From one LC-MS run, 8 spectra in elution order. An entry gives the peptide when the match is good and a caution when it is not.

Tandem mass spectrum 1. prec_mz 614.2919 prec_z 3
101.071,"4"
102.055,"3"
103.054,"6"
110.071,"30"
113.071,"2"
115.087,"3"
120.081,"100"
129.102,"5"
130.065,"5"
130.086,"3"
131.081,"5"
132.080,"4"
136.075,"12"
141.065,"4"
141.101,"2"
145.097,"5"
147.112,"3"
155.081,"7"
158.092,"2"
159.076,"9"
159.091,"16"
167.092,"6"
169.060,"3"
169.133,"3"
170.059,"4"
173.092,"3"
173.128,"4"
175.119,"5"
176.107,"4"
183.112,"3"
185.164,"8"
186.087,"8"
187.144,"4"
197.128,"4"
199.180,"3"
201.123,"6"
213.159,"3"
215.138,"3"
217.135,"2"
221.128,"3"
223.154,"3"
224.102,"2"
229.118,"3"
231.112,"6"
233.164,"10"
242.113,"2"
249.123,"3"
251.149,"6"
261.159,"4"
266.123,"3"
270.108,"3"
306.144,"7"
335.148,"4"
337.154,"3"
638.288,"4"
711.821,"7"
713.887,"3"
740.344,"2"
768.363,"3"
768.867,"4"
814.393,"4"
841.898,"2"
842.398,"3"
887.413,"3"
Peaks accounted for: 120.08 is imm(F), 110.07 is imm(H), 136.08 is imm(Y), 233.16 is FL-CO internal, 159.08 is b2, 306.14 is b3, 155.08 is TA-H2O internal, 711.82 is y12++, 251.15 is HL internal, 231.11 is FT-H2O internal, 145.10 is TA-CO internal, 131.08 is a2, 638.29 is y11++, 261.16 is FL internal, 768.87 is y13++ isotope, 141.07 is b2-H2O, 223.15 is HL-CO internal, 173.09 is TA internal, 102.06 is imm(E), 768.36 is y13++, 842.40 is y14++ isotope, 221.13 is FT-CO internal, 249.12 is FT internal, 887.41 is y7, 841.90 is y14++, 740.34 is y6
Plausible peptides:
1. TGFLFTASEFGNHHLY, 0.85
Formula: C87H117N21O24
Matched intensity: 61%
Bond coverage: 6 of 15
Protein: Bm4766 (bma-teg-4, A0A0J9Y9F1)
Protein's organism: Brugia malayi
Neutral mass: 1839.854 Da

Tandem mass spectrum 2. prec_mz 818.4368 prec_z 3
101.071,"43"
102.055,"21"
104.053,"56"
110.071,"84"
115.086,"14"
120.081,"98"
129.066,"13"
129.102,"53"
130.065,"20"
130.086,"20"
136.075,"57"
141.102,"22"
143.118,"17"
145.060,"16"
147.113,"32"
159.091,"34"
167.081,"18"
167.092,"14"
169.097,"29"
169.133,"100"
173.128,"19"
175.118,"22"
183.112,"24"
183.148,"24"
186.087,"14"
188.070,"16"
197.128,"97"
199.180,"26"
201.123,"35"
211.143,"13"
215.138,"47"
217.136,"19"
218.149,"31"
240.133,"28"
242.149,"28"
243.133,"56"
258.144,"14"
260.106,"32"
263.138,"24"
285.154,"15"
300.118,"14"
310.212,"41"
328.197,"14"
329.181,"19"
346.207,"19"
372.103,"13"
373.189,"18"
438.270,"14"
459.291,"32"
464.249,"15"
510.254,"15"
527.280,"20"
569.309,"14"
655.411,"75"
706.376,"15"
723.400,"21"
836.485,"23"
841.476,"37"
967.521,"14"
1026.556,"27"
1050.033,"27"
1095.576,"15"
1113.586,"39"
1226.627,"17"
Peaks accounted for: 655.41 is y6, 104.05 is imm(M), 243.13 is b2, 129.10 is y1-H2O, 215.14 is a2, 101.07 is imm(Q), 310.21 is PVL internal, 1113.59 is y11, 841.48 is y8, 201.12 is y2-NH3, 459.29 is y4, 147.11 is y1, 218.15 is y2, 240.13 is LSG-H2O internal, 1026.56 is y10, 836.49 is b8, 102.06 is imm(E), 723.40 is b7, 527.28 is b5, 130.09 is y1-NH3, 329.18 is y3-NH3, 346.21 is y3, 373.19 is LMQ internal, 1226.63 is b11, 285.15 is LGN internal, 1095.58 is b10, 706.38 is b7-NH3, 510.25 is b5-NH3, 438.27 is PVLQ internal, 258.14 is LSG internal, 569.31 is PVLMQ internal, 328.20 is y3-H2O, 967.52 is b9
Plausible peptides:
1. IELGNPVLMQMLSGQGEPVLQAK with an M+1 precursor, 0.99
Formula: C107H182N28O33S2
Matched intensity: 49%
Bond coverage: 15 of 22
Protein: BMA-NOAH-1, isoform a (bma-noah-1, A0A0K0J6N4)
Protein's organism: Brugia malayi
Neutral mass: 2452.289 Da (M+1 peak)

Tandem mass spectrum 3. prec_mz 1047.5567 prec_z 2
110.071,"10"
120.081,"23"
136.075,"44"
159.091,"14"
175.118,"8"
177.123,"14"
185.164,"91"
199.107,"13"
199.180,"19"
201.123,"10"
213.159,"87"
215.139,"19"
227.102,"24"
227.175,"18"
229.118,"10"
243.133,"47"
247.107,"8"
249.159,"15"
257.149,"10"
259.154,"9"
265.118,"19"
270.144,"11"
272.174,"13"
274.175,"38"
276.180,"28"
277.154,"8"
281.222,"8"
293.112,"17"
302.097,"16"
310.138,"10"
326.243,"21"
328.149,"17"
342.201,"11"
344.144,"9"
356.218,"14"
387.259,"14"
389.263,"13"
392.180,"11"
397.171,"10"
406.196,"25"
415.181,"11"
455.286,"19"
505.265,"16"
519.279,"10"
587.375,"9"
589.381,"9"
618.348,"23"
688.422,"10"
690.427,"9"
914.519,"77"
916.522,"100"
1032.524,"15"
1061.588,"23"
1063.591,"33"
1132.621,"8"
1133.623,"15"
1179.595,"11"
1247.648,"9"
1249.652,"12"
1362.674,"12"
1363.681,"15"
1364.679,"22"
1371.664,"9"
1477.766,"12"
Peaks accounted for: 185.16 is a2, 213.16 is b2, 136.08 is imm(Y), 406.20 is IEY internal, 618.35 is b5, 120.08 is imm(F), 326.24 is b3, 455.29 is b4, 328.15 is PET internal, 302.10 is DDA internal, 1032.52 is b9, 356.22 is IIE internal, 272.17 is y2, 415.18 is LDDA internal, 392.18 is YLD internal, 1179.60 is b10, 519.28 is IIEY internal, 310.14 is PET-H2O internal, 344.14 is LDD internal, 175.12 is y1
Plausible peptides:
1. VIIEYLDDAFPETSILPR with an M+3 precursor, 0.75
Neutral mass: 2093.099 Da (M+3 peak)

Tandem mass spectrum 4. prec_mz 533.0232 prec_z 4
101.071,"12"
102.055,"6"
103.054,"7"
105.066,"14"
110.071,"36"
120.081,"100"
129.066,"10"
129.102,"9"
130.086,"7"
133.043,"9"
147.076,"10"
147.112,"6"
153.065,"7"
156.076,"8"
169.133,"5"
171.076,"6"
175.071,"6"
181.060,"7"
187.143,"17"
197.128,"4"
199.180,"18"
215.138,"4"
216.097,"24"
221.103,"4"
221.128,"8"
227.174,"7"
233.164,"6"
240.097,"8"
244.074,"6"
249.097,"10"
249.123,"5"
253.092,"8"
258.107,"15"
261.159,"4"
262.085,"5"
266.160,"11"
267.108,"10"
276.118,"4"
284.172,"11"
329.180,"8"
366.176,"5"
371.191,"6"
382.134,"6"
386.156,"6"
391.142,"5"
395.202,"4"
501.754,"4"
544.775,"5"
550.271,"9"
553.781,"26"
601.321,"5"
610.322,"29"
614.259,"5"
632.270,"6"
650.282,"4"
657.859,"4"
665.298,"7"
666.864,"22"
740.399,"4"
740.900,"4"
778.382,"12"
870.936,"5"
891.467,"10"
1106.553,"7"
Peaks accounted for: 120.08 is imm(F), 110.07 is imm(H), 610.32 is y10++, 553.78 is y9++, 216.10 is SQ internal, 666.86 is y11++, 199.18 is LI-CO internal, 187.14 is TI-CO internal, 258.11 is b3-H2O, 101.07 is imm(Q), 778.38 is y6, 266.16 is y2-H2O, 284.17 is y2, 147.08 is a2, 891.47 is y7, 249.10 is HE-H2O internal, 267.11 is HE internal, 550.27 is y4, 129.10 is y1-H2O, 133.04 is imm(C(cam)), 221.13 is TF-CO internal, 329.18 is ISQ internal, 253.09 is DH internal, 665.30 is y5, 227.17 is LI internal, 1106.55 is y9, 130.09 is y1-NH3, 175.07 is b2, 233.16 is FL-CO internal, 147.11 is y1, 371.19 is b4-H2O, 102.06 is imm(E), 632.27 is b6-H2O, 244.07 is C(+57.02)T-H2O internal, 382.13 is DHE internal, 249.12 is TF internal, 544.78 is y9-H2O++, 262.09 is C(+57.02)T internal, 870.94 is y14++, 601.32 is y10-H2O++, 366.18 is LDH internal, 215.14 is TI internal, 740.90 is y12++ isotope, 197.13 is TI-H2O internal, 501.75 is y8-NH3++, 740.40 is y12++, 657.86 is y11-H2O++, 650.28 is b6, 261.16 is FL internal, 395.20 is y3-H2O, 276.12 is b3
Plausible peptides:
1. SSTIC(+57.02)TFLISQLLDHEHK, 0.99
Formula: C93H149N25O30S
Matched intensity: 86%
Bond coverage: 13 of 17
Neutral mass: 2128.064 Da

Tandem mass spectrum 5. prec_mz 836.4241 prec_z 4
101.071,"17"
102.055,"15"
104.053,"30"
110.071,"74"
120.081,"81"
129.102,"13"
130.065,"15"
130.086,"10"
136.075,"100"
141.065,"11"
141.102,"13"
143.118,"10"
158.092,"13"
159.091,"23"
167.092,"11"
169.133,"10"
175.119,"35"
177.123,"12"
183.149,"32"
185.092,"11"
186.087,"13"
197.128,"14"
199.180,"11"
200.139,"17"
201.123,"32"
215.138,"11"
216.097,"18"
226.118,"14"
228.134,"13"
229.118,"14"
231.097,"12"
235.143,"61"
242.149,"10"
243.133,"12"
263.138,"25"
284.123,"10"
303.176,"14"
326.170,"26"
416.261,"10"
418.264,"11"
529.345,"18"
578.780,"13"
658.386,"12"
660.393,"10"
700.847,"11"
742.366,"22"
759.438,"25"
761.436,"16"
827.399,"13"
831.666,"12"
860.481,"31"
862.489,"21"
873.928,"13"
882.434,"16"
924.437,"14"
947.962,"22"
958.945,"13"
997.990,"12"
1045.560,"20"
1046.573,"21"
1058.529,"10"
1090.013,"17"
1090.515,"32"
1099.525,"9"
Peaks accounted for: 136.08 is imm(Y), 110.07 is imm(H), 235.14 is a2, 175.12 is y1, 1090.52 is b20-NH3++ isotope, 201.12 is LD-CO internal, 860.48 is y7, 104.05 is imm(M), 326.17 is PLD internal, 263.14 is b2, 759.44 is y6, 947.96 is b17++, 1046.57 is y9 isotope, 1045.56 is y9, 529.35 is y4, 216.10 is NT internal, 200.14 is LN-CO internal, 1090.01 is b20-NH3++, 101.07 is imm(Q), 882.43 is b16++, 102.06 is imm(E), 197.13 is VP internal, 303.18 is y2, 229.12 is LD internal, 228.13 is LN internal, 827.40 is b23+++, 158.09 is y1-NH3, 873.93 is b16-NH3++, 186.09 is NA internal, 231.10 is TE internal, 658.39 is y5, 243.13 is EL internal, 215.14 is TI internal, 416.26 is y3, 169.13 is VP-CO internal, 242.15 is IQ internal
Plausible peptides:
1. YVPLDHSGTIHNTLNTMVDSVNATTELIQR with an M+3 precursor, 0.90
Formula: C143H231N41O49S
Matched intensity: 65%
Bond coverage: 11 of 29
Neutral mass: 3341.667 Da (M+3 peak)

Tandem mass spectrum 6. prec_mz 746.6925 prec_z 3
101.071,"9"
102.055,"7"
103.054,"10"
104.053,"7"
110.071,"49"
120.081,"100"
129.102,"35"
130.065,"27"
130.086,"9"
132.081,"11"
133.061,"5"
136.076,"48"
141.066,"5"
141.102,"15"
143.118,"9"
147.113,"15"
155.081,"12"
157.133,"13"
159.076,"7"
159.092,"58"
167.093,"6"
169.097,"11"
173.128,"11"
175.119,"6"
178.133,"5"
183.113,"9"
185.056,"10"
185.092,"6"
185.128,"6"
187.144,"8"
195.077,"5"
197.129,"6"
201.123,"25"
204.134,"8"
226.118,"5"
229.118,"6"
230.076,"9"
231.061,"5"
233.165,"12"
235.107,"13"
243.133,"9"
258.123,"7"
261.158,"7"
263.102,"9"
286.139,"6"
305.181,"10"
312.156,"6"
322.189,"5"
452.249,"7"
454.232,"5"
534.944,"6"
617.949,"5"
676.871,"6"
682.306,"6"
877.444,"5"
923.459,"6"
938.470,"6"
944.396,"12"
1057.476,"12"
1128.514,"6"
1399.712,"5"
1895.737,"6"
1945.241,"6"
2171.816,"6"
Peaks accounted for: 120.08 is imm(F), 159.09 is imm(W), 136.08 is imm(Y), 129.10 is y1-H2O, 147.11 is y1, 944.40 is y8, 1057.48 is y9, 305.18 is y3, 130.09 is y1-NH3, 204.13 is y2, 102.06 is a1, 452.25 is y4, 1128.51 is y10, 923.46 is b9, 682.31 is y6
Plausible peptides:
1. EKGYGGAFIWALDFDDFTGK with an M+1 precursor, 0.90
Formula: C106H145N23O31
Matched intensity: 43%
Bond coverage: 9 of 19
Neutral mass: 2237.056 Da (M+1 peak)

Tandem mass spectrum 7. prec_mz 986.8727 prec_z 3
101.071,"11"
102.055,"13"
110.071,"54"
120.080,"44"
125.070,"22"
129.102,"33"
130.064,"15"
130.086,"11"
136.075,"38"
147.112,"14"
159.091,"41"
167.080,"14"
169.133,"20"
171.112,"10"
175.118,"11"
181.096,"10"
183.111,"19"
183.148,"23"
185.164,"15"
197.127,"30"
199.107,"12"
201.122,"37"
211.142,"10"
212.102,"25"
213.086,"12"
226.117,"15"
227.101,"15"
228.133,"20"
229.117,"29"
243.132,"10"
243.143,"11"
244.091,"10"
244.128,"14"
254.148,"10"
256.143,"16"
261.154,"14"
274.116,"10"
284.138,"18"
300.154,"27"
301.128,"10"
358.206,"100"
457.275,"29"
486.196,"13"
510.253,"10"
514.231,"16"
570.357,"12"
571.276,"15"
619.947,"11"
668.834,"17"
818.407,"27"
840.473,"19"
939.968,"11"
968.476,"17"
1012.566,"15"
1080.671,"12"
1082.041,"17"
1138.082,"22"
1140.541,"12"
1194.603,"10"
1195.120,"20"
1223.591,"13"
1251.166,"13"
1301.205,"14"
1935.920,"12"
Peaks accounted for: 358.21 is y3, 110.07 is imm(H), 159.09 is imm(W), 136.08 is imm(Y), 129.10 is y1-H2O, 457.28 is y4, 818.41 is b14++, 300.15 is IAD internal, 183.15 is a2, 1138.08 is b20++, 668.83 is b11++, 147.11 is y1, 244.13 is y2-NH3, 261.15 is y2, 1251.17 is b22++, 102.06 is imm(E), 486.20 is PWSD internal, 1080.67 is y10, 1140.54 is b9, 570.36 is y5, 101.07 is imm(Q), 243.14 is y2-H2O, 130.09 is y1-NH3, 211.14 is b2
Plausible peptides:
1. IPWSDLYHQPVIADIEGLNLIIVPNK with an M+1 precursor, 0.30
Neutral mass: 2957.596 Da (M+1 peak)

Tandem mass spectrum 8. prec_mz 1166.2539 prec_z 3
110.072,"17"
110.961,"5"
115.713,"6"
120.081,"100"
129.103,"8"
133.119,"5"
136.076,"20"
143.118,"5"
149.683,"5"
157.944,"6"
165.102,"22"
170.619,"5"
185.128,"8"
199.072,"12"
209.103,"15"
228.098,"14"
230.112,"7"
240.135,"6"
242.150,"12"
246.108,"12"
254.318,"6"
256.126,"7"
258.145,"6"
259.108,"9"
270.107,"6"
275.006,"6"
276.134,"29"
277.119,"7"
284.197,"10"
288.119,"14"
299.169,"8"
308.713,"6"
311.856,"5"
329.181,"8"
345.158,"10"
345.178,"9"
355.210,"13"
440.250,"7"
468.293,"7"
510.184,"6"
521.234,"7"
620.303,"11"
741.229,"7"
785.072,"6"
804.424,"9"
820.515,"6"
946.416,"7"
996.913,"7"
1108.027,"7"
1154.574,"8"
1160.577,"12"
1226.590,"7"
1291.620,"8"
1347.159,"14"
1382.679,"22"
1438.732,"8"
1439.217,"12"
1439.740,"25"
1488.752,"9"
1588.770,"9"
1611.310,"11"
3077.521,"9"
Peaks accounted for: 120.08 is imm(F), 276.13 is b2, 1382.68 is y25++, 136.08 is imm(Y), 110.07 is imm(H), 209.10 is HA internal, 1347.16 is y24++, 228.10 is SSA-H2O internal, 288.12 is EAS internal, 355.21 is y3, 242.15 is LQ internal, 1439.22 is y26++, 246.11 is SSA internal, 1160.58 is parent-NH3+++, 620.30 is b6, 1611.31 is y30++, 284.20 is AVL internal, 345.16 is b3-H2O, 345.18 is SSAV internal, 1488.75 is y27++, 259.11 is b2-NH3, 804.42 is b8, 129.10 is y1-H2O, 185.13 is LA internal, 1226.59 is y22++, 468.29 is y4, 521.23 is b5, 277.12 is FE internal, 258.15 is SAV internal, 240.14 is SAV-H2O internal, 270.11 is EAS-H2O internal
Plausible peptides:
1. FQSSAVLALQEASEAYLVGLFEDTN(+0.98)LC(+57.02)AIHAK, 0.45
2. FQSSAVLALQ(+0.98)EASEAYLVGLFEDTNLC(+57.02)AIHAK, 0.20
The fragments leave the site open.
Neutral mass: 3495.740 Da

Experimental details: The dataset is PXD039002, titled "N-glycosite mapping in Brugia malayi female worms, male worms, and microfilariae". Sample: Brugia malayi. The study maps N-linked glycosylation sites across the proteome of the filarial parasite Brugia malayi at three host stages: adult female worms, adult male worms and microfilariae. Tryptic peptides were deglycosylated with PNGase F in 18O water, either without enrichment (total) or after Fbs1-GYR enrichment of N-glycopeptides. Each stage sample was a pooled lysate analysed in technical triplicate. Protease: trypsin. The mass spectrometer used was Q Exactive, with HCD as the fragmentation method.